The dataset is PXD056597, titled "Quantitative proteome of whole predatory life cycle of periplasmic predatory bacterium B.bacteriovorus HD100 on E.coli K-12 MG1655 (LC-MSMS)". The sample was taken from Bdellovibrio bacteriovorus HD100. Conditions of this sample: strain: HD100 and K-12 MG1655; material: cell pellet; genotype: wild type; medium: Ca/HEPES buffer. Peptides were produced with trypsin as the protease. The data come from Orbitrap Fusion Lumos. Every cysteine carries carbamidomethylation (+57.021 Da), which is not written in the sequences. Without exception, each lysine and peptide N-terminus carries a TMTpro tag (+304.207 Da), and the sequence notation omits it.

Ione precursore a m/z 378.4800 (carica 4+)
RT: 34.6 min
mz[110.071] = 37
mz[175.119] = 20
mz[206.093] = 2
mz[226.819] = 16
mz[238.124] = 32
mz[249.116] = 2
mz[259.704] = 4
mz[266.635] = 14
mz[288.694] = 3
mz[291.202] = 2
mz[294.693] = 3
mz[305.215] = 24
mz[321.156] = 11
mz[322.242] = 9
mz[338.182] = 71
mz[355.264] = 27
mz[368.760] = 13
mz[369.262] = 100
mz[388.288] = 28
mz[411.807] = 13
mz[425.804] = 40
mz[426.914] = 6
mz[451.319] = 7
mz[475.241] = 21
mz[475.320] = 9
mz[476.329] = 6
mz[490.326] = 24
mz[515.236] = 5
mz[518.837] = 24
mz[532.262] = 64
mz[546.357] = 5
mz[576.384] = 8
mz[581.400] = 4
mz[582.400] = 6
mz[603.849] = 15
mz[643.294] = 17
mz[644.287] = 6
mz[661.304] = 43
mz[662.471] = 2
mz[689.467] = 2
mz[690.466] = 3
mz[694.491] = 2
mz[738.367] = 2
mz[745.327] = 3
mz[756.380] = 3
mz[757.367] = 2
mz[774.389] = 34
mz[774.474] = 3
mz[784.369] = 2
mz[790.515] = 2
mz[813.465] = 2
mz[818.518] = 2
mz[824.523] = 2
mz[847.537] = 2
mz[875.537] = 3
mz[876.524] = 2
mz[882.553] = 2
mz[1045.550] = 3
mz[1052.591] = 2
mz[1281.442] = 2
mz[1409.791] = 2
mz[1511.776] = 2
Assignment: KLEGHYR (confidence 99%)
Molecular formula: C56[13C]14H113N15[15N]4O17
Calculated mass: 1509.8913 Da
Explained intensity: 71%
Species: Bdellovibrio bacteriovorus
Fragment ions: 175.12 is y1+, 338.18 is y2+, 475.24 is y3+, 238.12 is y3++, 532.26 is y4+, 266.64 is y4++, 661.30 is y5+, 774.39 is y6+, 369.26 is b1++, 425.80 is b2++, 490.33 is b3++, 518.84 is b4++, 321.16 is y2-NH3+, 515.24 is y4-NH3+, 643.29 is y5-H2O+, 756.38 is y6-H2O+, 757.37 is y6-NH3+, 110.07 is immonium H, 305.22 is tag ion